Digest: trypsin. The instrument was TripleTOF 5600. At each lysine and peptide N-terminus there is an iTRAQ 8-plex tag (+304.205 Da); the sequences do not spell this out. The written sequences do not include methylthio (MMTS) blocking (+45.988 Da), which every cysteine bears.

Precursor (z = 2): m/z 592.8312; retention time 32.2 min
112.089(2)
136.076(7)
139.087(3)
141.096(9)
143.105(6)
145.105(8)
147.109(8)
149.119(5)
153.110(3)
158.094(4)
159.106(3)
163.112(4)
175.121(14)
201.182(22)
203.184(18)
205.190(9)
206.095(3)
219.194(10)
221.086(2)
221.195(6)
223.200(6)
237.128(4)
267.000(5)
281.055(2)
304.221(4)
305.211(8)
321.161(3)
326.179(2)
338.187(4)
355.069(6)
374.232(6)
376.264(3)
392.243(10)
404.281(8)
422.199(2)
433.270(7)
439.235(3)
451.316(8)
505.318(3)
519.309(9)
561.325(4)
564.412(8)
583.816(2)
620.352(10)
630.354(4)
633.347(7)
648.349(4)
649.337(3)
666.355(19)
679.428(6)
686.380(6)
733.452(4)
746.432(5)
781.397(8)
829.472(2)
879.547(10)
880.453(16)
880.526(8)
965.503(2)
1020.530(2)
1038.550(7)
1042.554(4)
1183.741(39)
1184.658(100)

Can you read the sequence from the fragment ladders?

The precursor is at m/z 592.8312, its charge is 2+, and its neutral mass is 1183.648 Da.

y ions read from the C-terminal end; the starting point is water plus a proton (19.018):
y1 175.121: +156.103 = R
y2 338.187: +163.066 = Y
y3 439.235: +101.048 = T
y5 666.355: +227.120 = maybe A + R, or L/I + N, or Q + V; order not shown
y6 781.397: +115.042 = D
From the last y ion to the whole peptide (MH+): 403.26 = V with the terminal +304.21

b series, read from the N-terminus, starting from a proton (1.007):
b1 404.281: +403.274 = V with the terminal +304.21
b2 519.309: +115.028 = D
b3 633.347: +114.038 = N
b4 746.432: +113.085 = L/I
Remainder from the last b ion to MH+ minus water: 420.21 = an unresolved gap

matched_peptide = VDNLTYR; calculated_mass = 1183.650 Da. Caveat: nothing in these steps tells L from I.

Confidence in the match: near certain, 99%
Fragment matches: 175.12 -> y1, 338.19 -> y2, 439.24 -> y3, 666.36 -> y5, 781.40 -> y6, 404.28 -> b1, 519.31 -> b2, 633.35 -> b3, 746.43 -> b4, 158.09 -> y1-NH3, 321.16 -> y2-NH3, 422.20 -> y3-NH3, 648.35 -> y5-H2O, 649.34 -> y5-NH3, 829.47 -> b5-H2O, 583.82 -> p-H2O²⁺, 1184.66 -> p, 136.08 -> imm Y, 305.21 -> whole tag